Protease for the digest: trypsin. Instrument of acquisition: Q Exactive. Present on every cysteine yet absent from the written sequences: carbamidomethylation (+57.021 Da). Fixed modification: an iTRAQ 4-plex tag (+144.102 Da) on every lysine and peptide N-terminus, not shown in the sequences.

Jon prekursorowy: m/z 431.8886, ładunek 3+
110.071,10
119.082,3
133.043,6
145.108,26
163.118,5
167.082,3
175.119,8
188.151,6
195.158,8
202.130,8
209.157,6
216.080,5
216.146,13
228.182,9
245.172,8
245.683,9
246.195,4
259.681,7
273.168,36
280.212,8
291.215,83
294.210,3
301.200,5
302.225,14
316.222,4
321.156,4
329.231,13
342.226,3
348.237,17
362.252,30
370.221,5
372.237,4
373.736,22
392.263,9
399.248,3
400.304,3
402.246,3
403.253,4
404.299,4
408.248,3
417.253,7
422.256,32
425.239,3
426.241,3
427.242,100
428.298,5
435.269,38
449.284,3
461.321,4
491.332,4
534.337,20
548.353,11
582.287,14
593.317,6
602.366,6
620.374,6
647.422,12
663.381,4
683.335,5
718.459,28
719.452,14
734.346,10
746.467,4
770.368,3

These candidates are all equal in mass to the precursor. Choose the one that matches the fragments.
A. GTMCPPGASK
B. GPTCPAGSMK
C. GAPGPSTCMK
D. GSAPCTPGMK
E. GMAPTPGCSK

C, sequence GAPGPSTCMK. Match counts for b and y ions: 3 for A, 3 for B, 9 for C, 3 for D and 2 for E.

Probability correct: 99%
Annotated peaks:
427.24: b4
291.22: y1
273.17: b2
422.26: y2
145.11: cleaved tag
582.29: y3
202.13: b1
245.17: a2
133.04: imm C(cam)
593.32: b6-H2O
683.34: y4
370.22: b3
399.25: a4
770.37: y5
342.23: a3